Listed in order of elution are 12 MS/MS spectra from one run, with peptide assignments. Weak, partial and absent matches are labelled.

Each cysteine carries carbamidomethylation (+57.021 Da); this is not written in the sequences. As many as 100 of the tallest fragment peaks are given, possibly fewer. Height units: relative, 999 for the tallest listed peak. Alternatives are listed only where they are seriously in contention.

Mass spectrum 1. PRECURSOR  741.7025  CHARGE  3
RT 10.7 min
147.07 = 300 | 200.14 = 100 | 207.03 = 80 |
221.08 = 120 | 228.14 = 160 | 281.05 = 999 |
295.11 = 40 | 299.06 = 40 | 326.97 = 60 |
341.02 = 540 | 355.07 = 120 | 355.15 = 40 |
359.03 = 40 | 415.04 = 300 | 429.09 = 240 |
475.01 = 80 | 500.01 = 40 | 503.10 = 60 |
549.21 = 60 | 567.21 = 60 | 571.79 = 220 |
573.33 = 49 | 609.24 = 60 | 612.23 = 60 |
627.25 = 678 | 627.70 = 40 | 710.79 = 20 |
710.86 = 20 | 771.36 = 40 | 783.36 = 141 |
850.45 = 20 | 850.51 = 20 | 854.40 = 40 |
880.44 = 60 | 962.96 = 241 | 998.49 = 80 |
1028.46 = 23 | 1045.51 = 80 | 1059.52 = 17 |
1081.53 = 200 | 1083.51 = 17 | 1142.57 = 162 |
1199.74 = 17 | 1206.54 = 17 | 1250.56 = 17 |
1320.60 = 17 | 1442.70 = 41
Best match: NLAPEKQGGGEPPASDSELAQK
P(correct): 60%
Matched peaks:
1045.51 → y10
1142.57 → y11
571.79 → y11++
1442.70 → y15
962.96 → y19++
998.49 → y20++
228.14 → b2
1081.53 → b11
200.14 → a2

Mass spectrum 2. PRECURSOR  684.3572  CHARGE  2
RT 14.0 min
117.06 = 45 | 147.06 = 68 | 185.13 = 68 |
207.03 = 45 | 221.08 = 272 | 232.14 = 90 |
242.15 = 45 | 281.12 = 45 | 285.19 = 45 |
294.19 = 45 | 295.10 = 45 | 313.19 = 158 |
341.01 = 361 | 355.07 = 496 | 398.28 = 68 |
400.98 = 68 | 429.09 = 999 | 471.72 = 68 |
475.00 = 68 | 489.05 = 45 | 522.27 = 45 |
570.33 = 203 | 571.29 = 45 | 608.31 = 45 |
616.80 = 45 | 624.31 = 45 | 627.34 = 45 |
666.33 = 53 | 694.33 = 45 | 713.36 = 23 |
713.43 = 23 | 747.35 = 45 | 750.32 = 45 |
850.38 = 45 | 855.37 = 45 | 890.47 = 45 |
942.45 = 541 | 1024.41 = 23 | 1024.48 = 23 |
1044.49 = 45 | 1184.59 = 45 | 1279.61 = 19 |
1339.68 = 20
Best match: IAGALPCDQPAVR
P(correct): 90%
Matched peaks:
570.33 → y5
942.45 → y8
471.72 → y8++
185.13 → b2
242.15 → b3
313.19 → b4
285.19 → a4

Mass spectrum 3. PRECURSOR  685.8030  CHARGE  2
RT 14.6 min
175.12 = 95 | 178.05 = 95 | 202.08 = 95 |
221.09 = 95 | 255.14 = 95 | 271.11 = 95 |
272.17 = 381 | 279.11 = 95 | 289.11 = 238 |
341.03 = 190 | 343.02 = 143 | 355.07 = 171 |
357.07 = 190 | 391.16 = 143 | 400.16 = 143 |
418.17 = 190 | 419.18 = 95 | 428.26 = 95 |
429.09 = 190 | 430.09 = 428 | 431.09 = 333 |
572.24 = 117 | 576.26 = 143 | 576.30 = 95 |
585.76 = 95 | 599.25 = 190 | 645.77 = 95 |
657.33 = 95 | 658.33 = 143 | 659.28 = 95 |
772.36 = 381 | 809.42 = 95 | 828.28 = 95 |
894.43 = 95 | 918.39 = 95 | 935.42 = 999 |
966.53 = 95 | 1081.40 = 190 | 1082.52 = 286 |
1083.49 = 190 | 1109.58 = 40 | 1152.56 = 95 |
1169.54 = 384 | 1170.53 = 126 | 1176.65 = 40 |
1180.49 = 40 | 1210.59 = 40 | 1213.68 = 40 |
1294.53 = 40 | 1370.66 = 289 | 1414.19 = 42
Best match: SNSFYDNDGVPR
P(correct): 99%
Matched peaks:
175.12 → y1
272.17 → y2
428.26 → y4
657.33 → y6
772.36 → y7
935.42 → y8
1169.54 → y10
202.08 → b2
289.11 → b3
599.25 → b5
255.14 → y2-NH3
918.39 → y8-NH3
576.26 → y10-H2O++
418.17 → b4-H2O
1081.40 → b10-H2O

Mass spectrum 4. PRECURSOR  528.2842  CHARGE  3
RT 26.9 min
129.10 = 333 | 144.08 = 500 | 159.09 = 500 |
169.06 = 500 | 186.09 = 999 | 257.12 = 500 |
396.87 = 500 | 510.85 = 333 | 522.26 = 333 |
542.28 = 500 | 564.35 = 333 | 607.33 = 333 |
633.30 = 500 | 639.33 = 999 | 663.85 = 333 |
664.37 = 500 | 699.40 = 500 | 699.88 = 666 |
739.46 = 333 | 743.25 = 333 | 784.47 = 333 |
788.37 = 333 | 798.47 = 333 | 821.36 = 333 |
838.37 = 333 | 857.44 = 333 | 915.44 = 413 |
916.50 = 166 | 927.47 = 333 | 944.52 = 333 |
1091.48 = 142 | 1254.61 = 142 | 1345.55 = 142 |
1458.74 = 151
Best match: ANALGLKEFPYFGR
P(correct): 99%
Matched peaks:
542.28 → y4
639.33 → y5
915.44 → y7
522.26 → y8++
607.33 → y10++
663.85 → y11++
186.09 → b2
257.12 → b3
944.52 → b9
169.06 → b2-NH3

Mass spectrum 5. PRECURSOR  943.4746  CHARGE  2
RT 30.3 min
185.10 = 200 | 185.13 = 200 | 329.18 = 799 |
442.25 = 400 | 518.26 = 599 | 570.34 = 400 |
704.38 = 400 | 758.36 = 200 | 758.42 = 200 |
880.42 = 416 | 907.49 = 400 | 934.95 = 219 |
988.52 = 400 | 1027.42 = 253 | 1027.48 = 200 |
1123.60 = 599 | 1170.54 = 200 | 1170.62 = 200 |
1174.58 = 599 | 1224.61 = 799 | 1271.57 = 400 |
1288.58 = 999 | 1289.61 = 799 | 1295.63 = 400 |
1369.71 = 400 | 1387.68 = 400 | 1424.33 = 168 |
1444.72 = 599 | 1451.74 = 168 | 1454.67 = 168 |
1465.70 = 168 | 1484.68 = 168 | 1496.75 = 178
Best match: SQLLGVNFFYAQNEKQ
P(correct): 90%
Matched peaks:
518.26 → y4
880.42 → y7
1027.48 → y8
1174.58 → y9
1288.58 → y10
1387.68 → y11
329.18 → b3
1271.57 → y10-NH3
988.52 → b9-H2O
1465.70 → b13-NH3
934.95 → prec-NH3++

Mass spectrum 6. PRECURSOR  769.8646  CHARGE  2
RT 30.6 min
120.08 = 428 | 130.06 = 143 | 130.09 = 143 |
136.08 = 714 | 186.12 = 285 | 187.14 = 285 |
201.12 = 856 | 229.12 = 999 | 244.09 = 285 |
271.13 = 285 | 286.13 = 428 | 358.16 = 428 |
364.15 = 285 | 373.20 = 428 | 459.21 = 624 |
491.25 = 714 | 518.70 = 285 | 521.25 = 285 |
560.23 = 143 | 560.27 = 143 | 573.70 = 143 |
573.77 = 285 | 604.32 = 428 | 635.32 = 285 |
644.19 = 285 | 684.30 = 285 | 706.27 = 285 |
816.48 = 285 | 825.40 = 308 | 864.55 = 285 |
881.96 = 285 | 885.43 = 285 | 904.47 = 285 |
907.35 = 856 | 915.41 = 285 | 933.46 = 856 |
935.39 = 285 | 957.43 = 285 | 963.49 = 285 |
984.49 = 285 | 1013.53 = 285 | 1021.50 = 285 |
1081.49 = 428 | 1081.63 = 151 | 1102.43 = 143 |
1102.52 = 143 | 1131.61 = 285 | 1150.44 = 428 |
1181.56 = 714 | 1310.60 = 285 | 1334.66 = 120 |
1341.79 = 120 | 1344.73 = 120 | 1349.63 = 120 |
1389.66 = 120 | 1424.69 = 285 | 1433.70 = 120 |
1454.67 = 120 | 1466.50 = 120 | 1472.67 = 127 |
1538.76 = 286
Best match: DIETFEAELEGASK
P(correct): 90%
Matched peaks:
491.25 → y5
604.32 → y6
933.46 → y9
1181.56 → y11
1310.60 → y12
229.12 → b2
358.16 → b3
459.21 → b4
935.39 → b8
201.12 → a2
120.08 → immonium F

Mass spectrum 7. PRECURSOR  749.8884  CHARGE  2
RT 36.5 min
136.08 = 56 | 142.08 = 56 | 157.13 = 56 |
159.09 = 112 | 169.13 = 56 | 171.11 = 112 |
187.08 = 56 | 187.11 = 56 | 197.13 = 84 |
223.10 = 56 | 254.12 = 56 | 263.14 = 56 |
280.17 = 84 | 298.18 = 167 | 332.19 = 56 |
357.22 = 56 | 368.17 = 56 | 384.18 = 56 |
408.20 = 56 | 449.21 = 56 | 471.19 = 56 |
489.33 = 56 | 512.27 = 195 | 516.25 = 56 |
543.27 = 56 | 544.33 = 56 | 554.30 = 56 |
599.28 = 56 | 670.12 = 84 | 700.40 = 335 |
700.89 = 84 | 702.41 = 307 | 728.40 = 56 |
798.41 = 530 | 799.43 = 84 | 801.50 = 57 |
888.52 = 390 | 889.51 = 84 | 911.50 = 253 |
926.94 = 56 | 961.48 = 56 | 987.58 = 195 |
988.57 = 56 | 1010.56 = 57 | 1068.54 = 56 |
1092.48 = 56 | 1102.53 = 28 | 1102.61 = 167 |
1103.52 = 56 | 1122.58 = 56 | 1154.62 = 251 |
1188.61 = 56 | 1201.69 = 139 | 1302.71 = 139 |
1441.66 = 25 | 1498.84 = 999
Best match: ASWGSVLPFPYFK
P(correct): 90%
Matched peaks:
554.30 → y4
911.50 → y7
1010.56 → y8
1154.62 → y10
798.41 → b8
136.08 → immonium Y
159.09 → immonium W

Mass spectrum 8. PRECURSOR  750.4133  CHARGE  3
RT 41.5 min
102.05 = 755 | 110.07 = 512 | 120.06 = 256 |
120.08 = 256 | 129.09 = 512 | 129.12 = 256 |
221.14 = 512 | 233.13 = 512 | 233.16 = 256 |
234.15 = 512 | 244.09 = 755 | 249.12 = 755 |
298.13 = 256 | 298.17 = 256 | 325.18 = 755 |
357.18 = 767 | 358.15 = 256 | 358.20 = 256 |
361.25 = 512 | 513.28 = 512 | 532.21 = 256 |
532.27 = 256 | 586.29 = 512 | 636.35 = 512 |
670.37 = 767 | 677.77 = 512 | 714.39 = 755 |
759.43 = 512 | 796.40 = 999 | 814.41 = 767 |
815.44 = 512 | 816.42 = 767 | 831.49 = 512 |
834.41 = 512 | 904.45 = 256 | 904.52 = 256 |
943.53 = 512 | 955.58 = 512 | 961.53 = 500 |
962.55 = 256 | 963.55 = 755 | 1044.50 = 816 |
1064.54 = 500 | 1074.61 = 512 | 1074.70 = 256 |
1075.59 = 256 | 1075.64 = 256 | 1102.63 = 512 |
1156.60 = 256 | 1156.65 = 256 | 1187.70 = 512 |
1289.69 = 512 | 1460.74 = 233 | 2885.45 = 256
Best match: TFPVQPYQTILMINELKLT
P(correct): 90%
Matched peaks:
361.25 → y3
961.53 → y8
1074.61 → y9
1187.70 → y10
249.12 → b2
670.37 → b6
102.05 → y1-H2O
943.53 → y8-H2O
1044.50 → b9-H2O
325.18 → internal PVQ
120.08 → immonium F

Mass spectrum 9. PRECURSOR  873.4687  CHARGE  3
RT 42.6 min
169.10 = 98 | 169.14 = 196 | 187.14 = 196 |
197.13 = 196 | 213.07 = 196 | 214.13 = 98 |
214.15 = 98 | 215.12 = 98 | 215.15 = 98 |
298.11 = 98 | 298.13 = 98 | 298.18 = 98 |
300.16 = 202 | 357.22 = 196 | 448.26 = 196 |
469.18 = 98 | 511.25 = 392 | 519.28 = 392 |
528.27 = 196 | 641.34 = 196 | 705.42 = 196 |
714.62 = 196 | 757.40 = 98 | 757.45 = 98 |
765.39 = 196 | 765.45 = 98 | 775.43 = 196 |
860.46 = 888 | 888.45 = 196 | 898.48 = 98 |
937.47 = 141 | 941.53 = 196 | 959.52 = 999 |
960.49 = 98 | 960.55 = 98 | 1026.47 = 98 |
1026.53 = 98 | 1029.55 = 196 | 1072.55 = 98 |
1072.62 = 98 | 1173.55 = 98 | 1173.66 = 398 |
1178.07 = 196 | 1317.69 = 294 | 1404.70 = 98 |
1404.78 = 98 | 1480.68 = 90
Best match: QLSQALNNSLTFQTIVNNIASSVR
P(correct): 90%
Matched peaks:
448.26 → y4
519.28 → y5
860.46 → y8
959.52 → y9
1072.62 → y10
1173.66 → y11
775.43 → y14++
528.27 → b5
1317.69 → b12
941.53 → y9-H2O
511.25 → b5-NH3
214.15 → a2

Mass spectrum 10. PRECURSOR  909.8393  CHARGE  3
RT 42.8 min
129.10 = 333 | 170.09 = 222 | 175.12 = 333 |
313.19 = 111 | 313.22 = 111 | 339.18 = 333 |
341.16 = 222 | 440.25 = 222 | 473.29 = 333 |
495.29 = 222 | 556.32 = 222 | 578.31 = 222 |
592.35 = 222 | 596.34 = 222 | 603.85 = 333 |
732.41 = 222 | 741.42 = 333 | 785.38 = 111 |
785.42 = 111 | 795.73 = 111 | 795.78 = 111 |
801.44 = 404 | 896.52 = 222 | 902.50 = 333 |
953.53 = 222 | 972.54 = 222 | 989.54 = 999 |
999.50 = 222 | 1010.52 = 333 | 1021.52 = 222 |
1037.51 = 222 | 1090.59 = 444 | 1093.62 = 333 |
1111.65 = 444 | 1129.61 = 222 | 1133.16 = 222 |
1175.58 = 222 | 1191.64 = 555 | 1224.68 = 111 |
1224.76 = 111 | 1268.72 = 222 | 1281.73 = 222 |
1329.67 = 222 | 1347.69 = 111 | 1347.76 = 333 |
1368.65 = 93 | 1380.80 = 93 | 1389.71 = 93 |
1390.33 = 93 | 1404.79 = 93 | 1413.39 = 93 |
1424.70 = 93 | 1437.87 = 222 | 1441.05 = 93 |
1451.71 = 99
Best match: GVPPGAILSFINTLGVTTSTTNIQAVR
P(correct): 90%
Matched peaks:
175.12 → y1
473.29 → y4
801.44 → y7
902.50 → y8
989.54 → y9
1090.59 → y10
1191.64 → y11
592.35 → b7
1380.80 → b14
129.10 → a2
313.19 → internal IQA

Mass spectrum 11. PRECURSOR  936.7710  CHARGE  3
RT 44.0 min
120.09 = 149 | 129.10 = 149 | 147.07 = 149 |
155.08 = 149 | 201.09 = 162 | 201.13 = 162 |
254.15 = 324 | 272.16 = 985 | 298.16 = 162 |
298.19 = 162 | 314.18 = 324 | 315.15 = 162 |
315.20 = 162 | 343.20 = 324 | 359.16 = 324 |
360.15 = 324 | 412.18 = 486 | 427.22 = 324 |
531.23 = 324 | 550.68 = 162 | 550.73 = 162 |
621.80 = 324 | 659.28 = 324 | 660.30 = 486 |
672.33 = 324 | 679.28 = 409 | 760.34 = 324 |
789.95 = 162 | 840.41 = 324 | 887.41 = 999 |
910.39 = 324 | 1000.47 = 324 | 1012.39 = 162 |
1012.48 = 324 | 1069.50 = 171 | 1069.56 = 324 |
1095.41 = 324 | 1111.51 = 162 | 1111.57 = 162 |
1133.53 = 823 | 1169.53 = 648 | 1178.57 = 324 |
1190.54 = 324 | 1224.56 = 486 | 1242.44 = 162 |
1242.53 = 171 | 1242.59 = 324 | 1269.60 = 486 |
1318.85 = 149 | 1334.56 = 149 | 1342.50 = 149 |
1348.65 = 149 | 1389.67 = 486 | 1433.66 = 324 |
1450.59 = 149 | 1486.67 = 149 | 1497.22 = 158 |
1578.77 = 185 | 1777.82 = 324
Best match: LSAAEAELDMVTGMFNQLVEQCHSK
P(correct): 90%
Matched peaks:
531.23 → y4
659.28 → y5
887.41 → y7
1000.47 → y8
1242.59 → y10
621.80 → y10++
1389.67 → y11
1777.82 → y15
1133.53 → y19++
272.16 → b3
343.20 → b4
672.33 → b7
1111.51 → y9-NH3
1224.56 → y10-H2O
254.15 → b3-H2O
359.16 → internal SAAE

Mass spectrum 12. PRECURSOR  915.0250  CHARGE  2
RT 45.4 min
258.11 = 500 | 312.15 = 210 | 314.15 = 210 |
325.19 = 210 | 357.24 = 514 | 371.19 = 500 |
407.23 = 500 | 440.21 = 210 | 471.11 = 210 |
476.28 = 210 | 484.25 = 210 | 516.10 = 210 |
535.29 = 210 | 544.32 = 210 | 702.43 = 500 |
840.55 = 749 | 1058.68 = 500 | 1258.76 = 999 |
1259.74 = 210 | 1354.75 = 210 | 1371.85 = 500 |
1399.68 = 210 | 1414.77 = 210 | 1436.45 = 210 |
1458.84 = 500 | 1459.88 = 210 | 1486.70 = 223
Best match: EQLSIAEFASALLVIPK
P(correct): 90%
Matched peaks:
840.55 → y8
1058.68 → y10
1258.76 → y12
1371.85 → y13
1458.84 → y14
258.11 → b2
371.19 → b3
440.21 → b4-H2O

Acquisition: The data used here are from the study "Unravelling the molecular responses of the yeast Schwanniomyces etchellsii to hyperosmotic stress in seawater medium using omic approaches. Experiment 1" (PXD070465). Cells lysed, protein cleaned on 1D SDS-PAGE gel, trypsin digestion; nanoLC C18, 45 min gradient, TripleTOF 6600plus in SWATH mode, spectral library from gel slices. Sample details: organism: Schwanniomyces etchellsii; strain: CECT 11406; material: yeast cells. Protease used: trypsin. Tandem mass spectra were obtained on TripleTOF 6600+.